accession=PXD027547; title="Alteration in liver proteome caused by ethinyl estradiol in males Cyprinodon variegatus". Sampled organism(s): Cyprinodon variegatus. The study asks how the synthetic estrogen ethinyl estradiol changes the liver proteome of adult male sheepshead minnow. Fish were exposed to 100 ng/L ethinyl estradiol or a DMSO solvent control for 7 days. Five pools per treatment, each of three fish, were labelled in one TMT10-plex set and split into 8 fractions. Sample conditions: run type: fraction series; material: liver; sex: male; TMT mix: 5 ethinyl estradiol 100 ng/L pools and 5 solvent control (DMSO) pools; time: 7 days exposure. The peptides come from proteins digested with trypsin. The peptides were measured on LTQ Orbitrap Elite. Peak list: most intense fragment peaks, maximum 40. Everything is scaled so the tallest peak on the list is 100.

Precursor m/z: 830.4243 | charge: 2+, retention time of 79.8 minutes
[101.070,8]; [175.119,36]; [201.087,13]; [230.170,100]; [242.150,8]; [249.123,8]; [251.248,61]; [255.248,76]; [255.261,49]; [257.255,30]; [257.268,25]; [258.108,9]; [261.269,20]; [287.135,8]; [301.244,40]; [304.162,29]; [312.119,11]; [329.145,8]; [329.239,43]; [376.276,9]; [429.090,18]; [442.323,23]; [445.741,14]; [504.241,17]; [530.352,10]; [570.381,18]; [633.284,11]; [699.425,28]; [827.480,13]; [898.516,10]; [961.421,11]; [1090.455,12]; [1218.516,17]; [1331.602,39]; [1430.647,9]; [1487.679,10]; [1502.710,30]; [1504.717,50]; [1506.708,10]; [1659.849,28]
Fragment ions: 101.070 -> imm. Q; 175.119 -> y1; 230.170 -> whole tag; 287.135 -> y2-NH3; 301.244 -> a1; 304.162 -> y2; 329.145 -> internal-EQA; 329.239 -> b1; 442.323 -> b2; 504.241 -> y4; 570.381 -> b3; 633.284 -> y5; 699.425 -> b4; 827.480 -> b5; 898.516 -> b6; 961.421 -> y8; 1090.455 -> y9; 1218.516 -> y10; 1331.602 -> y11
Candidate sequences:
1. [+229.1629]-VLQEQAEEAEER	very high
Monoisotopic mass: 1658.8314 Da | Mass error: +1.6 ppm | Matched intensity: 49% | Cleavages seen: 10 of 11 | Species: Cyprinodon variegatus